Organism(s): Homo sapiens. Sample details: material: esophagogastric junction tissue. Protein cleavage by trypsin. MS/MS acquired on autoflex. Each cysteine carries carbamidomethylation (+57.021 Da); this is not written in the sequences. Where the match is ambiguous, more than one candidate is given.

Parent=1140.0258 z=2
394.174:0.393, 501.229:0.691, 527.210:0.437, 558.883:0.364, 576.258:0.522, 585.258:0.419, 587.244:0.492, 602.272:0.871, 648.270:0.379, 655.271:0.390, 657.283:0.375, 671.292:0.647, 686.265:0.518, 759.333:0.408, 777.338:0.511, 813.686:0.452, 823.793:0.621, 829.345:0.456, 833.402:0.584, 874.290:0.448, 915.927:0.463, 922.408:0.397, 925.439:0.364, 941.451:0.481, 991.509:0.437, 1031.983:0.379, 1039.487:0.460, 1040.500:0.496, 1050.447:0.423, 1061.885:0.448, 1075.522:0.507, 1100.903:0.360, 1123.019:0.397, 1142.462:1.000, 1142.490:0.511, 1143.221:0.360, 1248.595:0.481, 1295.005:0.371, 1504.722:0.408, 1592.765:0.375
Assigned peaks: 576.258 y6, 833.402 y9, 1075.522 y11, 925.439 y19^2, 1031.983 y21^2, 501.229 b5, 602.272 b6, 585.258 b6-17, 671.292 b7-18
Top candidate: TDNVATSSPETTEISAVADAN(+0.98)GK
Assignment confidence: 30%
Precursor neutral mass: 2278.037 Da